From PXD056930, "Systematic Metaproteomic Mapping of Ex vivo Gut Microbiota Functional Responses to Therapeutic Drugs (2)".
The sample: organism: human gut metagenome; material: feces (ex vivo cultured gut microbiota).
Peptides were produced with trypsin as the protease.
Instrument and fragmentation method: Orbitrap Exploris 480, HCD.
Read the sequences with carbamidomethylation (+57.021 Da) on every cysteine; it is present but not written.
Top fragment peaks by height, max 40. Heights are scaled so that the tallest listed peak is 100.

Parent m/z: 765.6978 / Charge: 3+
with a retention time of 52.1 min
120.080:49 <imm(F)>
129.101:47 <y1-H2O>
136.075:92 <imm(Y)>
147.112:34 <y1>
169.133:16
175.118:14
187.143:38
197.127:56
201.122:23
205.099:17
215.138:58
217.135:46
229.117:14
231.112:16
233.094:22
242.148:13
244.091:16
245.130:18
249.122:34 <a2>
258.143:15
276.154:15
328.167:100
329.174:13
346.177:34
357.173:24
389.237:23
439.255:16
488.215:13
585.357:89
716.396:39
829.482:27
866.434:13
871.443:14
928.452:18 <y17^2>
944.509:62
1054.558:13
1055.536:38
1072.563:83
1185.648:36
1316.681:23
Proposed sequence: EFYDGLNSDVKEVFDAYGVK - possible
Observed mass: 2294.072 Da
Apparently also in the isolation window: ITMIQDIMPVLEK (2+, m/z 765.92): b2 215.138; y2 276.154; b3 346.177; y3 389.237; y5 585.357; y7 829.482; y8 944.509; y10 1185.648